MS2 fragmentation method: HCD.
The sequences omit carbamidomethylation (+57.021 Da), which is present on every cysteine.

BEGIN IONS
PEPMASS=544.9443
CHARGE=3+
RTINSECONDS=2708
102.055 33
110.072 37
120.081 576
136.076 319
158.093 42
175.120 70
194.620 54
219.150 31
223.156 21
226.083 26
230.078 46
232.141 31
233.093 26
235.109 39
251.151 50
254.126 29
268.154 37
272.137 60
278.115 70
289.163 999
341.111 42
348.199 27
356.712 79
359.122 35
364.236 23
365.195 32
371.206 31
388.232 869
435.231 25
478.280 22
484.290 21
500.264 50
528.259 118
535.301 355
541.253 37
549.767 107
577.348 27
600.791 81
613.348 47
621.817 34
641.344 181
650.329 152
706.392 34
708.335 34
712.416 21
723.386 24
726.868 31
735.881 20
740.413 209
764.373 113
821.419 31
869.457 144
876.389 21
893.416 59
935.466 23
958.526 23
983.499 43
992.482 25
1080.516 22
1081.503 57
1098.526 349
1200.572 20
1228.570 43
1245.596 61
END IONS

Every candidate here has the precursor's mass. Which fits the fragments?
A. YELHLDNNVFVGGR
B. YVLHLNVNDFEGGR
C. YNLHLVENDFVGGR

Answer: C

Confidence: 99%
Fragment annotation:
175.120 → y1+
232.141 → y2+
289.163 → y3+
388.232 → y4+
194.620 → y4++
535.301 → y5+
268.154 → y5++
650.329 → y6+
764.373 → y7+
893.416 → y8+
992.482 → y9+
621.817 → y11++
278.115 → b2+
528.259 → b4+
641.344 → b5+
740.413 → b6+
869.457 → b7+
435.231 → b7++
983.499 → b8+
1098.526 → b9+
549.767 → b9++
1245.596 → b10+
158.093 → y1-NH3+
272.137 → y3-NH3+
371.206 → y4-NH3+
876.389 → y8-NH3+
726.868 → y13-NH3++
723.386 → b6-NH3+
1080.516 → b9-H2O+
1081.503 → b9-NH3+
541.253 → b9-NH3++
1228.570 → b10-NH3+
500.264 → a4+
613.348 → a5+
712.416 → a6+
223.156 → internal-LH-CO
230.078 → internal-ND
251.151 → internal-LH
341.111 → internal-END-H2O
359.122 → internal-END
364.236 → internal-LHL
365.195 → internal-NLH
478.280 → internal-NLHL
102.055 → imm E
110.072 → imm H
120.081 → imm F
136.076 → imm Y